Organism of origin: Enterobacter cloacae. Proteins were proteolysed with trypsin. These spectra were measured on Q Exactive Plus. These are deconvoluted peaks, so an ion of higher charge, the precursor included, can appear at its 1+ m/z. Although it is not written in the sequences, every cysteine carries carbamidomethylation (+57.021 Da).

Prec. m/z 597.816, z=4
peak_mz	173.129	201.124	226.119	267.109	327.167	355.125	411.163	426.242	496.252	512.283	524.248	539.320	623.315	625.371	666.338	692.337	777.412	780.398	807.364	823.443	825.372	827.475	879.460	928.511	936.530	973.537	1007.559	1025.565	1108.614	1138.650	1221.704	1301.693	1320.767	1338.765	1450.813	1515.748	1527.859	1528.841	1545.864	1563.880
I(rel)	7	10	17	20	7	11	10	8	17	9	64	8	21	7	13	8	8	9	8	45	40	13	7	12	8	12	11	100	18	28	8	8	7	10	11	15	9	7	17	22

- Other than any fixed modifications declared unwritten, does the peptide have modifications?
  No.

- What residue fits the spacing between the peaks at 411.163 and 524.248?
  The interval measures 113.085 and matches leucine or isoleucine (L/I), residue mass 113.084.

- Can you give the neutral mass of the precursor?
  From (m/z − 1.00728) × 4 we get 2387.235 Da.

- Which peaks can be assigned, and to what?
  512.283 = y4, 625.371 = y5 +L, 928.511 = y8 +TTT, 1025.565 = y9 +P, 1138.650 = y10 +L, 1338.765 = y12 +TV, 1563.880 = y14 +PQ, 267.109 = b2 +HE, 411.163 = b4 +SG, 524.248 = b5 +I, 623.315 = b6 +V, 825.372 = b8 +SD, 1007.559 = y9-H2O, 1545.864 = y14-H2O, 692.337 = b7-H2O, 807.364 = b8-H2O, 496.252 = a5, 173.129 = internal TV-CO, 201.124 = internal TV, 226.119 = internal PQ, 327.167 = internal PQT, 539.320 = internal PQTVL

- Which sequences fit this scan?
  HESGIVSDPQTVLPTTTLHEVK - 0.99

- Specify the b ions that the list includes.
  b2, b4, b5, b6 and b8.